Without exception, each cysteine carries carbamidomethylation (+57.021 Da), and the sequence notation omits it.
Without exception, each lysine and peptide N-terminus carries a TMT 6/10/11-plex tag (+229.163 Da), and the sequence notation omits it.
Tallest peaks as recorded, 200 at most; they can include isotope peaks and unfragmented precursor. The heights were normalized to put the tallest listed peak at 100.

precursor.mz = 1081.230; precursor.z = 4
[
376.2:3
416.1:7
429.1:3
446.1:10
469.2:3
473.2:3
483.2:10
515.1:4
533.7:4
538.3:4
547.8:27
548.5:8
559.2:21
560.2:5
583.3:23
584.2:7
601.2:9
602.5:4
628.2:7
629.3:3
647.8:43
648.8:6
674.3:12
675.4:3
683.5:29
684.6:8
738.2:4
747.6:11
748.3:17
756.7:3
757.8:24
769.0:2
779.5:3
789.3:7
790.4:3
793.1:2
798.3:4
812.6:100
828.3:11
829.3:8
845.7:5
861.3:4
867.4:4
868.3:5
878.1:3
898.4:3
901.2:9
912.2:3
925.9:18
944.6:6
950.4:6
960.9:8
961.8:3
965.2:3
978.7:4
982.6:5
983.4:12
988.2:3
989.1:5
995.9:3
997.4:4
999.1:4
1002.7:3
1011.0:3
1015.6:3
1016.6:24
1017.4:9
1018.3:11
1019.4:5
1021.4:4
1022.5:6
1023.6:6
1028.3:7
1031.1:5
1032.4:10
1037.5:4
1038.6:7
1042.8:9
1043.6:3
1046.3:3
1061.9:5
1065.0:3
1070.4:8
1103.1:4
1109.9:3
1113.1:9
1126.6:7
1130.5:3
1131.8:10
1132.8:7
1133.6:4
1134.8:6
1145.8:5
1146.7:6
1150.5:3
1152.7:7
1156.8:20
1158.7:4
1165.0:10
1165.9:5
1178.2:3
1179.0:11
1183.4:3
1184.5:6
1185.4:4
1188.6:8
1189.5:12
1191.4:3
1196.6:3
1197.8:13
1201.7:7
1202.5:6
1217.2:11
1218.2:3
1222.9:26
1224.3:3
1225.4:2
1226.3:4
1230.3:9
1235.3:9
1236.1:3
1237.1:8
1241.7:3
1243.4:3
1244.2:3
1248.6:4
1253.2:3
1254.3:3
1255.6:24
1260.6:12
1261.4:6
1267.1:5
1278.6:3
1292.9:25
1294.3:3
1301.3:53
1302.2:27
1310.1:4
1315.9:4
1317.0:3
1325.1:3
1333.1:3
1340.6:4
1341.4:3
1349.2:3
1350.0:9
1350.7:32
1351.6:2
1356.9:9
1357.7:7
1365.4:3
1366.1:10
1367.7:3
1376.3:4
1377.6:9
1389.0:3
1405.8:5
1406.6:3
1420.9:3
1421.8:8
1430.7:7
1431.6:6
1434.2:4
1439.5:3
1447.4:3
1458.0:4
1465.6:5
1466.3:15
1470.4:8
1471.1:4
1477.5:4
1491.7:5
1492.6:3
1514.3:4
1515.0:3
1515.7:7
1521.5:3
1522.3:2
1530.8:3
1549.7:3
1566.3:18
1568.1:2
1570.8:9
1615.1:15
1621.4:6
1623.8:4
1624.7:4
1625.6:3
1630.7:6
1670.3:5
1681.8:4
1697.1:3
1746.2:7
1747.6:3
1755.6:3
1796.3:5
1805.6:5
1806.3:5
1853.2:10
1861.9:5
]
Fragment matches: 446.1 [y4] | 559.2 [y5] | 674.3 [y6] | 789.3 [y7] | 1491.7 [y13] | 1350.0 [y22 2+] | 1615.1 [y27 2+] | 416.1 [b2] | 828.3 [b6] | 483.2 [b7 2+] | 547.8 [b8 2+] | 583.3 [b9 2+] | 647.8 [b10 2+] | 683.5 [b11 2+] | 748.3 [b12 2+] | 1623.8 [b13] | 812.6 [b13 2+] | 925.9 [b15 2+] | 1217.2 [b29 3+] | 1267.1 [b20-H3PO4 2+] | 1301.3 [y21 2+ or y22-H3PO4 2+] | 560.2 [y5 iso1] | 675.4 [y6 iso1] | 790.4 [y7 iso1] | 1492.6 [y13 iso1] | 1624.7 [b13 iso1]
Interpretation: ADVLEAHEAEAEEPEAGKS[Phospho]EAEDDEDEVDDLPSSR - 0.99
Mods: phosphorylation on S19
Formula: C169[13C]8H276N43[15N]2O78P
Matched intensity: 30%
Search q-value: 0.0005
Protein: Kinase suppressor of Ras 1 (KSR1, Q8IVT5)

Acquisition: In terms of species, the sample is from Homo sapiens. Recorded for this sample: strain: HEK293T; material: cells; extract: phosphopeptide enrichment (Fe-NTA); fraction: 2. Enzyme: trypsin. The instrument was Orbitrap Fusion Lumos, and the fragmentation method was CID. Fragments were measured at unit resolution, so match them within 0.5 m/z.